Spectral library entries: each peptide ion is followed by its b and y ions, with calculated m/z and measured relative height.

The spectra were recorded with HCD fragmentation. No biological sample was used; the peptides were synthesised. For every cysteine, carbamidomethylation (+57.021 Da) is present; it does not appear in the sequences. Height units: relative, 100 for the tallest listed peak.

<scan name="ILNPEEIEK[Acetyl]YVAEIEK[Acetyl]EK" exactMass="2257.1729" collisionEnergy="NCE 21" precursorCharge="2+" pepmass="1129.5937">
<mz>147.113 227.175 341.218 446.261 575.304 688.388 696.356 809.440 817.430 888.467 938.483 959.488 987.536 1016.510 1108.589 1150.599 1271.652 1320.705 1370.720 1441.757 1449.747 1562.831 1570.800 1683.884 1691.874</mz>
<abundance>3 3 9 15 17 14 11 15 16 35 4 100 23 42 19 25 12 11 17 8 27 12 9 9 5</abundance>
<label>"y1" "b2" "b3" "y3" "y4" "y5" "b6" "b7" "y6" "y7" "b8" "y15²⁺" "y8" "y16²⁺" "b9" "y9" "b10" "y10" "b11" "b12" "y11" "y12" "b13" "b14" "y13"</label>
</scan>

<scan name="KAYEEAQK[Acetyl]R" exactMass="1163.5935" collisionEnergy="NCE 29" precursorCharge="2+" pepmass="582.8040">
<mz>175.119 200.139 345.224 363.203 473.283 483.238 492.245 544.320 621.288 673.363 692.325 802.405 820.384 965.469 990.489 1036.506</mz>
<abundance>16 19 13 12 14 5 8 37 7 46 6 44 4 100 4 87</abundance>
<label>"y1" "b2" "y2" "b3" "y3" "y7²⁺" "b4" "y4" "b5" "y5" "b6" "y6" "b7" "y7" "b8" "y8"</label>
</scan>

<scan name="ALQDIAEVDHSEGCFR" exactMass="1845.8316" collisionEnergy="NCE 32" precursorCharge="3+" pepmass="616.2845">
<mz>175.119 185.128 446.690 504.204 539.240 618.259 653.778 710.320 755.314 767.833 831.862 892.373 1007.400 1106.468 1235.511</mz>
<abundance>62 35 46 38 29 29 100 64 63 89 41 37 63 42 29</abundance>
<label>"y1" "b2" "y7²⁺" "y8²⁺" "y4" "y10²⁺" "y11²⁺" "y12²⁺" "y6" "y13²⁺" "y14²⁺" "y7" "y8" "y9" "y10"</label>
</scan>

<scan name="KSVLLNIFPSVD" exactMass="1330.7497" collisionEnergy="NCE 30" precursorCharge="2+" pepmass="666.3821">
<mz>134.045 233.113 315.203 320.145 328.211 384.753 417.198 428.287 458.287 506.813 541.371 564.266 655.414 768.498 915.566 1099.651</mz>
<abundance>4 28 2 6 2 9 100 6 6 2 13 20 14 58 85 23</abundance>
<label>"y1" "y2" "b3" "y3" "b6²⁺" "b7²⁺" "y4" "b4" "b8²⁺" "b9²⁺" "b5" "y5" "b6" "b7" "b8" "b10"</label>
</scan>

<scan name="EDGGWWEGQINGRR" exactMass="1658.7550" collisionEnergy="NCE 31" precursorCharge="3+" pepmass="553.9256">
<mz>175.119 245.077 400.728 465.249 558.289 651.329 679.839 708.350 765.863</mz>
<abundance>5 2 27 33 100 19 8 28 10</abundance>
<label>"y1" "b2" "y7²⁺" "y8²⁺" "y9²⁺" "y10²⁺" "y11²⁺" "y12²⁺" "y13²⁺"</label>
</scan>

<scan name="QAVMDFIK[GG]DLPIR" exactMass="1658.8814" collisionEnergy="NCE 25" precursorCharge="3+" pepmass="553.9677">
<mz>175.119 193.132 200.103 299.171 385.256 428.256 484.798 498.340 558.332 581.782 613.367 615.846 681.366 686.850 692.307 730.900 766.419 805.391 855.505 968.589</mz>
<abundance>10 8 6 7 100 75 23 26 19 3 77 18 28 4 13 17 5 8 37 5</abundance>
<label>"y1" "y3²⁺" "b2" "b3" "y3" "y6²⁺" "y7²⁺" "y4" "y8²⁺" "b9²⁺" "y5" "y9²⁺" "y10²⁺" "b11²⁺" "b6" "y11²⁺" "y12²⁺" "b7" "y6" "y7"</label>
</scan>

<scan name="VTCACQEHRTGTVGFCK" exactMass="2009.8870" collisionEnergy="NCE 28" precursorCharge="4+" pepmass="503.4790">
<mz>147.113 201.123 307.143 454.212 511.233 513.263 527.242 550.921 581.793 604.264 610.302 637.947 646.314 710.344 711.349 768.371 790.359 825.877 905.893</mz>
<abundance>6 15 7 2 8 8 6 19 16 100 2 94 8 11 3 1 27 39 3</abundance>
<label>"y1" "b2" "y2" "y3" "y4" "y9²⁺" "y13³⁺" "y14³⁺" "y10²⁺" "y15³⁺" "y5" "y16³⁺" "y11²⁺" "y12²⁺" "y6" "y7" "y13²⁺" "y14²⁺" "y15²⁺"</label>
</scan>

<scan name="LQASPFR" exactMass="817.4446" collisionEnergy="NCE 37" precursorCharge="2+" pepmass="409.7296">
<mz>175.119 242.150 253.640 313.187 322.187 419.240 506.272 577.309 705.368</mz>
<abundance>36 18 2 3 9 30 33 100 20</abundance>
<label>"y1" "b2" "y4²⁺" "b3" "y2" "y3" "y4" "y5" "y6"</label>
</scan>

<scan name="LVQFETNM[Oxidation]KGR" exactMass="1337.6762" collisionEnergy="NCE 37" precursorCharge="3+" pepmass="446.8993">
<mz>175.119 213.160 232.140 254.139 311.160 341.218 360.235 361.684 499.740 507.271 613.303 621.314 722.361 851.404 998.472</mz>
<abundance>40 38 100 6 11 5 66 38 25 31 5 34 63 45 25</abundance>
<label>"y1" "b2" "y2" "y4²⁺" "y5²⁺" "b3" "y3" "y6²⁺" "y8²⁺" "y4" "y10²⁺" "y5" "y6" "y7" "y8"</label>
</scan>

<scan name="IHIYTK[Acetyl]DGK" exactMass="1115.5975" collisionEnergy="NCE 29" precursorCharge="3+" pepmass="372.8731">
<mz>147.113 204.134 245.137 251.150 319.161 364.234 489.267 527.298 590.314 628.345 753.378</mz>
<abundance>27 65 6 100 60 80 35 14 11 5 2</abundance>
<label>"y1" "y2" "y4²⁺" "b2" "y3" "b3" "y4" "b4" "y5" "b5" "y6"</label>
</scan>

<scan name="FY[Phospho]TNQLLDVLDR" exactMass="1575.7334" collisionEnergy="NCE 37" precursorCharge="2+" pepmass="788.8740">
<mz>175.119 290.146 391.105 403.230 492.153 502.298 606.196 617.325 730.409 734.255 843.493 847.339 971.552 1085.595 1186.643 1429.672</mz>
<abundance>64 17 100 29 27 81 12 64 83 10 68 2 27 34 58 3</abundance>
<label>"y1" "y2" "b2" "y3" "b3" "y4" "b4" "y5" "y6" "b5" "y7" "b6" "y8" "y9" "y10" "y11"</label>
</scan>